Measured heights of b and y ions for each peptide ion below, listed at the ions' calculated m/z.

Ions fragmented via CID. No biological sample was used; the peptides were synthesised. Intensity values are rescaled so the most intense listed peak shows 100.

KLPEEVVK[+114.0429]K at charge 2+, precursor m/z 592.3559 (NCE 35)
242.1863: 10 b2
389.2507: 10 y2
468.2816: 2 b4
471.7664: 92 y7++
488.3191: 7 y3
519.3031: 2 b8++
528.3084: 33 y8++
696.3926: 2 b6
716.4301: 12 y5
795.4611: 5 b7
845.4727: 5 y6
942.5255: 100 y7
1037.5990: 7 b8
1055.6095: 12 y8

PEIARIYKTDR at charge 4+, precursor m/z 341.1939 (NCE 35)
175.1190: 20 y1
196.1004: 14 y3++
227.1026: 18 b2
228.1221: 4 y5+++
284.1661: 12 b5++
290.1459: 46 y2
324.5273: 8 b8+++
358.2098: 14 b9+++
379.2242: 100 y9+++
391.1936: 42 y3
396.5522: 10 b10+++
398.2216: 4 y6++
422.2398: 70 b7++
476.2722: 4 y7++
486.2873: 48 b8++
511.7907: 14 y8++
519.2885: 6 y4
536.8111: 4 b9++
567.3250: 2 b5
632.8541: 6 y10++
680.4090: 6 b6
843.4723: 2 b7

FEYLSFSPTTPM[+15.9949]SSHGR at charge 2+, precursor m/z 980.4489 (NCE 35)
369.1993: 1 y3
440.1816: 8 b3
456.2314: 1 y4
543.2634: 4 y5
553.2657: 2 b4
640.2977: 4 b5
704.3197: 4 y13++
760.8618: 6 y14++
787.3661: 45 b6
842.3934: 13 y15++
874.3981: 11 b7
888.3992: 10 y8
971.4509: 19 b8
989.4469: 2 y9
1072.4985: 2 b9
1086.4996: 100 y10
1173.5463: 53 b10
1320.6001: 21 y12
1407.6321: 21 y13
1520.7162: 2 y14
1728.7574: 4 b15
1785.7788: 2 b16

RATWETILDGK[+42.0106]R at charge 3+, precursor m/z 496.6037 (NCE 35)
175.1190: 2 y1
259.1401: 2 y4++
315.6821: 38 y5++
345.2245: 3 y2
372.2242: 11 y6++
373.1850: 9 b6++
402.2459: 42 y3
422.7480: 8 y7++
429.7271: 73 b7++
486.2691: 100 b8++
487.2693: 25 y8++
515.2725: 1 b4
517.2729: 89 y4
543.7825: 48 b9++
572.2933: 3 b10++
630.3569: 82 y5
630.8328: 15 y10++
644.3151: 7 b5
657.3461: 10 b11++
666.3513: 2 y11++
743.4410: 4 y6
745.3628: 18 b6
844.4887: 2 y7
858.4468: 32 b7

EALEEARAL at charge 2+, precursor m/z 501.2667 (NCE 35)
201.0870: 11 b2
203.1390: 19 y2
215.6423: 11 y4++
314.1711: 11 b3
344.6848: 8 y6++
359.2401: 42 y3
400.2009: 6 b7++
401.2269: 44 y7++
430.2773: 71 y4
435.7194: 100 b8++
436.7455: 2 y8++
443.2137: 16 b4
559.3198: 77 y5
572.2562: 7 b5
643.2933: 21 b6
688.3624: 44 y6
799.3945: 11 b7
801.4465: 29 y7
870.4316: 12 b8

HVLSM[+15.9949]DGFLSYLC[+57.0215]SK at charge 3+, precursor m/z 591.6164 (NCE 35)
234.1448: 3 y2
292.6467: 1 b5++
350.2187: 6 b3
378.6709: 17 b7++
394.1755: 26 y3
435.7231: 28 y7++
452.2051: 34 b8++
507.2596: 37 y4
508.7471: 62 b9++
509.2573: 49 y8++
537.7681: 4 y9++
552.2631: 45 b10++
584.2861: 5 b5
633.7948: 14 b11++
668.7993: 2 y11++
670.3229: 40 y5
690.3369: 39 b12++
699.3130: 7 b6
712.3152: 3 y12++
756.3345: 26 b7
757.3549: 100 y6
768.8573: 2 y13++
770.3522: 13 b13++
813.8682: 11 b14++
870.4390: 27 y7
903.4029: 53 b8
1016.4870: 6 b9
1017.5074: 5 y8
1103.5190: 2 b10

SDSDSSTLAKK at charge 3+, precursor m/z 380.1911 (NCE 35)
203.0663: 18 b2
230.1681: 2 y4++
280.6920: 2 y5++
290.0983: 1 b3
346.2449: 4 y3
367.7240: 9 y7++
425.2375: 9 y8++
459.3289: 9 y4
468.7535: 100 y9++
526.2669: 12 y10++

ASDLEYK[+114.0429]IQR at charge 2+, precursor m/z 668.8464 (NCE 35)
274.1034: 13 b3
303.1775: 34 y2
387.1874: 9 b4
411.2350: 4 y5++
416.2616: 52 y3
475.7563: 2 y6++
516.2300: 31 b5
532.2984: 27 y7++
589.8118: 32 y8++
633.3279: 22 y9++
658.3995: 45 y4
679.2933: 12 b6
821.4628: 100 y5
921.4312: 27 b7
950.5054: 59 y6
1034.5153: 26 b8
1063.5895: 5 y7
1162.5739: 25 b9
1178.6165: 3 y8

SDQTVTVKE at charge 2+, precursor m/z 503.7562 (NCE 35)
148.0604: 15 y1
203.0663: 9 b2
276.1554: 64 y2
288.1736: 1 y5++
331.1248: 8 b3
338.6974: 1 y6++
375.2238: 27 y3
402.7267: 36 y7++
430.2296: 45 b8++
432.1725: 25 b4
460.2402: 22 y8++
476.2715: 100 y4
531.2409: 37 b5
575.3399: 25 y5
632.2886: 24 b6
676.3876: 54 y6
731.3570: 51 b7
804.4462: 24 y7
859.4520: 30 b8